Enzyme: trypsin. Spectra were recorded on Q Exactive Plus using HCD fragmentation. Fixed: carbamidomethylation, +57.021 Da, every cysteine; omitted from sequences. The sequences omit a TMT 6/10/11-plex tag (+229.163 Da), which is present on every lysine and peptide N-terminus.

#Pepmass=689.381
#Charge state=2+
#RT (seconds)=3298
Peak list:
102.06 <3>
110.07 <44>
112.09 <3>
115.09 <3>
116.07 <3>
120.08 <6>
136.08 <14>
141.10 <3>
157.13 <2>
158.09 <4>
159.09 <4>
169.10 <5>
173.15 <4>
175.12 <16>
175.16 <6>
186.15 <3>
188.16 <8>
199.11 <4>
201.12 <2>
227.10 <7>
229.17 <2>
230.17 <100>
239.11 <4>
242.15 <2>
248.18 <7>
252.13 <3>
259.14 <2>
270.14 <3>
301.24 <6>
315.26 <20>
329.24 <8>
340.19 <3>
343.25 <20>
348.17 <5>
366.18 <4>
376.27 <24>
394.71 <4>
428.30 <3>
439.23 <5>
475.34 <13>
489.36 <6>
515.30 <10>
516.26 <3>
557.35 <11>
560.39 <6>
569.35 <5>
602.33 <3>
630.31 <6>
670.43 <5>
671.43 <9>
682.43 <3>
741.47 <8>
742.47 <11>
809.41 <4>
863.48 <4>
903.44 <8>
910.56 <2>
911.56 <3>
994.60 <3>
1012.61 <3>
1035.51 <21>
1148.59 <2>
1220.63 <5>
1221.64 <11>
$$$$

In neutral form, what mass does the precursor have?
1376.747 Da, obtained as 2 × (m/z − 1.00728).

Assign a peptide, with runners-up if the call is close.
LPELQEYTR, probability 0.99

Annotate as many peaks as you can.
230.17 whole tag, 1035.51 y_8+, 343.25 b_1+, 315.26 a_1+, 175.12 y_1+, 136.08 Imm-Y, 569.35 b_3+, 439.23 y_3+, 809.41 y_6+, 158.09 y_1-NH3+, 340.19 internal-PEL, 682.43 b_4+, 102.06 Imm-E, 112.09 Imm-R-NH3, 259.14 y_2-NH3+

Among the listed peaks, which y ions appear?
y1, y3, y6 and y8.